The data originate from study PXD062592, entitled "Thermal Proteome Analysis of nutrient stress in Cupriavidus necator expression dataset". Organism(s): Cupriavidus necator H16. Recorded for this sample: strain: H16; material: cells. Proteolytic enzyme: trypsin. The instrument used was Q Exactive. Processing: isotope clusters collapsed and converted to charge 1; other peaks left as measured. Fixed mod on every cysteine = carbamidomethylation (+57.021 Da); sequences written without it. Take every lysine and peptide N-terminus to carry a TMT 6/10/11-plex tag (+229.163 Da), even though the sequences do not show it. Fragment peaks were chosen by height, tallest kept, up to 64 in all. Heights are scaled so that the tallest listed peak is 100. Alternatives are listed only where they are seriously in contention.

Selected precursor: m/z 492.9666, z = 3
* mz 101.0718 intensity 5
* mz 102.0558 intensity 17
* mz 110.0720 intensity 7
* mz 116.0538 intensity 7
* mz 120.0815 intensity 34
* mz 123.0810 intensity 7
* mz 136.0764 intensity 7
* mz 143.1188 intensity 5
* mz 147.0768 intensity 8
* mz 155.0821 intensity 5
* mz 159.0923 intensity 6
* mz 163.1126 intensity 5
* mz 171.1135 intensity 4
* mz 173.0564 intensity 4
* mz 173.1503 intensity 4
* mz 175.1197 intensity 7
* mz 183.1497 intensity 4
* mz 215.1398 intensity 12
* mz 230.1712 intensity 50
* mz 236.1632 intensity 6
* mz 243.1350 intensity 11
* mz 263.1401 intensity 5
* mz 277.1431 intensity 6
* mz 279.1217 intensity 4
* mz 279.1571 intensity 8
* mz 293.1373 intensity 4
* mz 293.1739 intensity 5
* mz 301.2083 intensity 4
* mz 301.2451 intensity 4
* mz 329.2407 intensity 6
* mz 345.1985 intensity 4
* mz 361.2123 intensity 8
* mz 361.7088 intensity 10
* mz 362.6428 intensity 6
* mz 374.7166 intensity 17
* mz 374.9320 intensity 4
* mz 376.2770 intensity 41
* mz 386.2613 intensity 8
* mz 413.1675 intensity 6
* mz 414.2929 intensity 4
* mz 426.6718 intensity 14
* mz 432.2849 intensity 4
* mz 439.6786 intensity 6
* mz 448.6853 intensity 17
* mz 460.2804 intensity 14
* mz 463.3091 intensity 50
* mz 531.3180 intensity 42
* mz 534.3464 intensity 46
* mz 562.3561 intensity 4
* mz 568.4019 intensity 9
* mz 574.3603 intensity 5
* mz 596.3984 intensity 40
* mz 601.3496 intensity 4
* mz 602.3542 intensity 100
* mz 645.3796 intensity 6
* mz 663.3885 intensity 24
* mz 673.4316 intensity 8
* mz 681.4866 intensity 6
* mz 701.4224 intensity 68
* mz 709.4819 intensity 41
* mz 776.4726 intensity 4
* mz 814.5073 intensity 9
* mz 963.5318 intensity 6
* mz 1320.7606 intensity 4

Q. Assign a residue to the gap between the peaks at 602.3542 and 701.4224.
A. The residue matching the gap of 99.0682 is valine (V), residue mass 99.0684.

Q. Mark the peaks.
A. 376.2770 = y1 +K, 463.3091 = y2 +S, 534.3464 = y3 +A, 663.3885 = y4 +E, 776.4726 = y5 +L, 361.2123 = b1 +M, 460.2804 = b2 +V, 531.3180 = b3 +A, 602.3542 = b4 +A, 701.4224 = b5 +V, 814.5073 = b6 +L, 645.3796 = y4-H2O, 432.2849 = a2, 574.3603 = a4, 673.4316 = a5, 143.1188 = internal VA-CO, 171.1135 = internal VA, 215.1398 = internal LE-CO, 243.1350 = internal LE, 102.0558 = Imm-E, 230.1712 = whole tag

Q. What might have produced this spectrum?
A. MVAAVLEASK (confidence 0.99)

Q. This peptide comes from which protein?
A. ABC-type transporter, periplasmic component: NitT family (H16_A0359, Q0KER1), residues 285 to 294.

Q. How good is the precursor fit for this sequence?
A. The calculated m/z equals 492.9669; accordingly, the error equals -0.5 ppm.

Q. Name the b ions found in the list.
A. b1, b2, b3, b4, b5 and b6.

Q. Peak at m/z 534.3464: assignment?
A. m/z 534.3464 is assigned as y3, that is, the last 3 residues (ASK), charge 1+.